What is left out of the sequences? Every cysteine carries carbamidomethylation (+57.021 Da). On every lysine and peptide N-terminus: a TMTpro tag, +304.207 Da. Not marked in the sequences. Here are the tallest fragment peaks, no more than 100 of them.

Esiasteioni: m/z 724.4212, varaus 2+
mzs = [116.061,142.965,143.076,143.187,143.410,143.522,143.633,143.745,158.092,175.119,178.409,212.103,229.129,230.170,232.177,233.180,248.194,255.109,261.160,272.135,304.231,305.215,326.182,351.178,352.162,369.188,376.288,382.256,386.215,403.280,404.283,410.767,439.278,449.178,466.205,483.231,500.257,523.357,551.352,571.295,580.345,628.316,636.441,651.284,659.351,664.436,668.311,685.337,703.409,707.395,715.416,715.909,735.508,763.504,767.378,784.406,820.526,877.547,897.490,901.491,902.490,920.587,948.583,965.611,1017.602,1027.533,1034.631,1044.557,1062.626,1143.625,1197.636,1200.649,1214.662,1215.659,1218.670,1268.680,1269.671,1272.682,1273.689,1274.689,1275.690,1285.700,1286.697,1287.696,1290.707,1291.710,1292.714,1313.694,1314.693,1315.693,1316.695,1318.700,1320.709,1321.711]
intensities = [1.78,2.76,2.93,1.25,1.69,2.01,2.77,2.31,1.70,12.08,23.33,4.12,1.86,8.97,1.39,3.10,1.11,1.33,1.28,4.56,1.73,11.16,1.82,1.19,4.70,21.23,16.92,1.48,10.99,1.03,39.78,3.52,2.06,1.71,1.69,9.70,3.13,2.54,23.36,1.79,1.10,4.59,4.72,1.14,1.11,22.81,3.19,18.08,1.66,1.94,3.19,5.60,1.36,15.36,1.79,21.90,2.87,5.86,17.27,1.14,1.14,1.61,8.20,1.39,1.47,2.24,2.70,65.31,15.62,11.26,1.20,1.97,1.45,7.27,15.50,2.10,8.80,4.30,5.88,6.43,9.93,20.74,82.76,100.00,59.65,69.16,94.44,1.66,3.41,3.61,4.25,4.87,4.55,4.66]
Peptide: VFIVGGANPNR
ID confidence: very strong
Formula: C59[13C]7H107N17[15N]2O17
Theoretical neutral mass: 1446.8268 Da
Error: +0.7 ppm
Intensity explained: 38%
Cleavages seen: 9 of 10
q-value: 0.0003
Protein's organism: Homo sapiens
Measured neutral mass: 1446.828 Da
Order taken from the database: P9-N10
Ions assigned: 1044.557 y10+, 404.283 b1+, 551.352 b2+, 664.436 b3+, 784.406 y8+, 369.188 y3-NH3+, 685.337 y7+, 897.490 y9+, 376.288 a1+, 1062.626 b8+, 763.504 b4+, 175.119 y1+, 305.215 tag ion, 386.215 y3+, 483.231 y4-NH3+, 948.583 b7+, 877.547 b6+, 715.909 p-NH3++, 636.441 a3+, 628.316 y6+, 272.135 y2-NH3+, 668.311 y7-NH3+, 715.416 p-H2O++, 500.257 y4+, 820.526 b5+, 1034.631 a8+, 523.357 a2+, 1027.533 y10-NH3+, 767.378 y8-NH3+, 571.295 y5+, 158.092 y1-NH3+, 920.587 a7+, 735.508 a4+

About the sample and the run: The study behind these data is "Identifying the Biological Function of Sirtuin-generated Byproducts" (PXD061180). The origin of the sample is Homo sapiens. Experimental condition: strain: HCT116; material: cell lysate; extract: soluble fraction after 48-58 °C heat gradient; multiplexed treatments: water control, O-acetyl-ADP-ribose, ADP-ribose, nicotinamide, NAD, AMP (1 mM each). The protease used was trypsin. Spectra were acquired by HCD fragmentation; the instrument was Orbitrap Fusion Lumos.